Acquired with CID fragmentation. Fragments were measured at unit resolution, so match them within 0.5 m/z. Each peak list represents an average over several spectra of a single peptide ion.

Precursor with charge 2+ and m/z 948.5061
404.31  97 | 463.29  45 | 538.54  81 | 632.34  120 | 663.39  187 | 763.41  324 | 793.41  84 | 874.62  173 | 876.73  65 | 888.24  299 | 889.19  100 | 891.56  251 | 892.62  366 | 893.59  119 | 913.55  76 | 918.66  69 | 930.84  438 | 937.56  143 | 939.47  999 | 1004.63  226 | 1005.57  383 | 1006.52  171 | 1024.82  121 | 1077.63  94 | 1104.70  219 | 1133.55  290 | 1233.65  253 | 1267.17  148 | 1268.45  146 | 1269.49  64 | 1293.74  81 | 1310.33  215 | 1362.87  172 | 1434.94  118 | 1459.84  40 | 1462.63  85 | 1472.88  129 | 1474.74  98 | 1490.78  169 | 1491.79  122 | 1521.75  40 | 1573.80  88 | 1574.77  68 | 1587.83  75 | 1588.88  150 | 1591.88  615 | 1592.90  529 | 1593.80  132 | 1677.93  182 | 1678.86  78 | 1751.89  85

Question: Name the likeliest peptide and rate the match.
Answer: [+304.2054]-TQEEVIEMAVSSIR
How sure: confident
Other possibilities: -

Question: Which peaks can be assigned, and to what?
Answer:
| m/z | ion |
|---|---|
| 632.34 | y6 |
| 663.39 | b3 |
| 763.41 | y7 |
| 874.62 | b5-NH3 or y8-H2O |
| 891.56 | b5 |
| 892.62 | y8 |
| 893.59 | y8 M+1 |
| 939.47 | parent-H2O++ |
| 1004.63 | b6 |
| 1005.57 | y9 |
| 1006.52 | y9 M+1 |
| 1104.70 | y10 |
| 1133.55 | b7 |
| 1233.65 | y11 |
| 1362.87 | y12 |
| 1490.78 | y13 |
| 1491.79 | y13 M+1 |
| 1521.75 | b11 |
| 1591.88 | b12-NH3 |
| 1592.90 | b12-NH3 M+1 |

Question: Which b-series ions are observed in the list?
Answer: b3, b5, b6, b7 and b11.